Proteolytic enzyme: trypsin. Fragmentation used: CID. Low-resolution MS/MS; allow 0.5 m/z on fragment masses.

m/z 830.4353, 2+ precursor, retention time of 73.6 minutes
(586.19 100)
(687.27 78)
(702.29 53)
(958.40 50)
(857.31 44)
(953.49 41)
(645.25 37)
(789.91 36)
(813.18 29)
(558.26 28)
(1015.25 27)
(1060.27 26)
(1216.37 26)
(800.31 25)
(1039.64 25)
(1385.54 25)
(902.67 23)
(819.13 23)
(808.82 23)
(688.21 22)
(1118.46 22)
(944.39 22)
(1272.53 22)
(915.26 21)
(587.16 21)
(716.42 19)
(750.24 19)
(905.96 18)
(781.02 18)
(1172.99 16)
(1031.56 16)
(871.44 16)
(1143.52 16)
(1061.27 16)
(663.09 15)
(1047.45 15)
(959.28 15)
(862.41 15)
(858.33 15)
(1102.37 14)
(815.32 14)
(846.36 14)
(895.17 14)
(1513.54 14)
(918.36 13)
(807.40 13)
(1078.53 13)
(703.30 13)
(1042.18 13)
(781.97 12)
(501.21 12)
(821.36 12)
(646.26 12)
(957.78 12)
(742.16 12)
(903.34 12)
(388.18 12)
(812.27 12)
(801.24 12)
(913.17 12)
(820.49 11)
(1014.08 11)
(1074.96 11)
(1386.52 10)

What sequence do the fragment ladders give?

The precursor ion (m/z 830.4353, charge 2+) has a neutral mass of 1658.856 Da.

The y-ion series, read from the C-terminus, with a start of 19.018 (water plus a proton):
y(n) 388.18: +369.16 = an unresolved gap
y(n) 501.21: +113.03 = L/I
y(n) 558.26: +57.05 = G
y(n) 645.25: +86.99 = S
y(n) 702.29: +57.04 = G
y(n) 815.32: +113.03 = L/I
y(n) 918.36: +103.04 = C
y(n) 1047.45: +129.09 = E
y(n) 1118.46: +71.01 = A
End of the y ladder to MH+: 541.40 = an unresolved gap

Beginning at a proton (1.007), read the b ions from the N-terminus:
b(n) 742.16: +741.15 = an unresolved gap
b(n) 958.40: +216.24 = tentatively D + T, or E + S, order unknown
b(n) 1015.25: +56.85 = G
b(n) 1102.37: +87.12 = S
b(n) 1272.53: +170.16 = tentatively A + V, or G + L/I, order unknown
b(n) 1385.54: +113.01 = L/I
What remains between the final b ion and the whole peptide (MH+, less water)? 256.31 = possibly K/Q + K/Q

These singly charged ions give only part of the sequence: <541.40>AECLGSGLL<256.31>. L stands for leucine or isoleucine, which have the same mass.

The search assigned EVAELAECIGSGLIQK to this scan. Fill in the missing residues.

541.40 = EVAEL (calculated 541.275)
256.31 = QK (calculated 256.154)
Total: 1658.855 Da calculated, 1658.856 Da from the precursor.

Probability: 0.99
Fragment assignments: 388.18 = y3, 501.21 = y4, 558.26 = y5, 645.25 = y6, 646.26 = y6+i, 702.29 = y7, 703.30 = y7+i, 716.42 = y14(2+), 742.16 = b7, 815.32 = y8, 821.36 = precursor-H2O(2+), 918.36 = y9, 958.40 = b9, 959.28 = b9+i, 1015.25 = b10, 1047.45 = y10, 1102.37 = b11, 1118.46 = y11, 1272.53 = b13, 1385.54 = b14, 1386.52 = b14+i